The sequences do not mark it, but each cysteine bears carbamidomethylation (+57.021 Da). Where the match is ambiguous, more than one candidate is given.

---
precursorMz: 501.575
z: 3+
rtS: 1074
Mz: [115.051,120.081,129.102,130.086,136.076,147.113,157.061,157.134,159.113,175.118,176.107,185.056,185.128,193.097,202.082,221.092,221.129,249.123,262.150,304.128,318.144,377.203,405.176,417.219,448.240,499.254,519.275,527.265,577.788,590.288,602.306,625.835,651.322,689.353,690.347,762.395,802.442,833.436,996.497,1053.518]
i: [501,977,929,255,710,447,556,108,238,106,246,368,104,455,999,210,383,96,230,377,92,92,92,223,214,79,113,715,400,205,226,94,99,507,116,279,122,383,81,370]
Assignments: 147.113 [y1], 377.203 [y3], 448.240 [y4], 519.275 [y5], 762.395 [y7], 833.436 [y8], 417.219 [y8++], 996.497 [y9], 1053.518 [y10], 527.265 [y10++], 577.788 [y11++], 651.322 [y12++], 202.082 [b2], 129.102 [y1-H2O], 130.086 [y1-NH3], 185.056 [b2-NH3], 193.097 [int(GY-CO)], 221.092 [int(GY)], 221.129 [int(FT-CO)], 249.123 [int(FT)], 120.081 [immonium F], 136.076 [immonium Y]
Rank 1: SNFTGYADKAATEK (99%)
Matched intensity: 69%
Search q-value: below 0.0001
Protein's organism: Caulobacter vibrioides
Observed mass: 1501.703 Da

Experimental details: This one is from Caulobacter vibrioides. The sample: strain: NA1000 derivative; material: cells; extract: anti-FLAG co-immunoprecipitation after formaldehyde crosslinking. The protein sample was treated with trypsin for digestion. Run on Q Exactive Plus, fragmented with HCD.